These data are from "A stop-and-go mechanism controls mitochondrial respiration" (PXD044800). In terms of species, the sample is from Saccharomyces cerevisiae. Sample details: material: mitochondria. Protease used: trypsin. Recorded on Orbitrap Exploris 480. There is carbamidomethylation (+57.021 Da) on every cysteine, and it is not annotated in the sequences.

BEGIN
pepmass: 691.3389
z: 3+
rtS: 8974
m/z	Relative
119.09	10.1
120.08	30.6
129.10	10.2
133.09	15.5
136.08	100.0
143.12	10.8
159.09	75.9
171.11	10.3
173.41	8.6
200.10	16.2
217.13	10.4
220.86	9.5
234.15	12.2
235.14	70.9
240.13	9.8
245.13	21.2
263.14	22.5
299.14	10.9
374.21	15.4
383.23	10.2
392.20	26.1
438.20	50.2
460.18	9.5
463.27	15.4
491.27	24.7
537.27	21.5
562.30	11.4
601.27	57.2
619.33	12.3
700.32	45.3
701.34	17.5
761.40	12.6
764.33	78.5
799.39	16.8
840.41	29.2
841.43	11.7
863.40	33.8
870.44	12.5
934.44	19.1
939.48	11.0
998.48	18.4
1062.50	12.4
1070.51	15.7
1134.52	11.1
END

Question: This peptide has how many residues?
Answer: The peptide has 18 residues.

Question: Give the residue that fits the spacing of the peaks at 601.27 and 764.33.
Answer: A difference of 163.06 is observed; it matches tyrosine (Y), residue mass 163.06.

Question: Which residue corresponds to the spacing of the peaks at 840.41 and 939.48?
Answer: A residue mass of 99.07, that of valine (V), matches the observed gap of 99.07.

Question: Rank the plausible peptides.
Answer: VYWPFFVAGAAVYYGM(ox)SK (firm)

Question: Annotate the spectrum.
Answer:
- 120.08: immonium F
- 129.10: y(1)-H2O
- 136.08: immonium Y
- 143.12: int VA-CO
- 159.09: immonium W
- 171.11: int VA
- 200.10: int AGA
- 234.15: y(2)
- 235.14: a(2)
- 245.13: b(2)-H2O
- 263.14: b(2)
- 374.21: y(4)-CH4SO
- 392.20: int PFF
- 438.20: y(4)
- 491.27: int PFFV
- 537.27: y(5)-CH4SO
- 562.30: int PFFVA
- 601.27: y(5)
- 619.33: int PFFVAG
- 764.33: y(6)
- 840.41: b(6)
- 863.40: y(7)
- 870.44: y(8)-CH4SO
- 934.44: y(8)
- 939.48: b(7)
- 1062.50: y(10)